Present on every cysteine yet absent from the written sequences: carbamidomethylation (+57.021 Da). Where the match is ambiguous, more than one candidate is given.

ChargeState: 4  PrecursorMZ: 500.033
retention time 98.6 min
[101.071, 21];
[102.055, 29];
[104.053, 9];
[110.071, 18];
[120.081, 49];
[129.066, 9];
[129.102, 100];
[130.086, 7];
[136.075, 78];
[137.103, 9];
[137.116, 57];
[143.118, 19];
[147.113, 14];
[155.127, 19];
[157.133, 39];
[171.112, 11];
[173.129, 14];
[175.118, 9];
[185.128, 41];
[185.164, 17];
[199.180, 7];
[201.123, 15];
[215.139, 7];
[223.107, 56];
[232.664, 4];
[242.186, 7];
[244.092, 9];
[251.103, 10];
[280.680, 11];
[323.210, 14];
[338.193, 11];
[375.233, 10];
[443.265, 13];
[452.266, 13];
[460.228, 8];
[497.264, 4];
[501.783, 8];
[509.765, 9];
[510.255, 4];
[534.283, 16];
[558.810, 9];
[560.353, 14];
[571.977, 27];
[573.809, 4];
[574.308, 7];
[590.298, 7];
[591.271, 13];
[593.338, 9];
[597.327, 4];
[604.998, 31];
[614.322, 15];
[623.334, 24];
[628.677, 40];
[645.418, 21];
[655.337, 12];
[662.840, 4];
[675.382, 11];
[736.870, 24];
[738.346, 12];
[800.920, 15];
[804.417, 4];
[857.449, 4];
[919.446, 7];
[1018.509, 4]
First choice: LAVLKYYKVDEN(deam)GKISR (99%)
PTMs: deamidation on N12; Elemental formula: C91H149N23O27; Source protein: Ubiquitin-ribosomal protein eS31 fusion protein (RPS27A, P62979); Taxon: Homo sapiens; Order not fixed by the main ion series: G13-K14, I15-S16
Annotated peaks: 102.06: immonium E | 136.08: immonium Y | 157.13: a2 | 175.12: y1 | 185.13: b2 | 280.68: y5++ | 338.19: y6++ | 375.23: y3 | 460.23: y8++ | 509.77: y9++ | 534.28: y13+++ | 560.35: y5 | 571.98: y14+++ | 573.81: y10++ | 605.00: y15+++ | 628.68: y16+++ | 655.34: y11++ | 675.38: y6 | 736.87: y12++ | 800.92: y13++ | 804.42: y7 | 857.45: y14++ | 919.45: y8 | 1018.51: y9

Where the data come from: This one is from Homo sapiens. Sample conditions: material: prostate tissue (FFPE radical prostatectomy); extract: whole cell protein extract, SAX fractionated; method: Super-SILAC spike-in reference, Q Exactive. Cleaved with trypsin. The peptide ions were fragmented by HCD.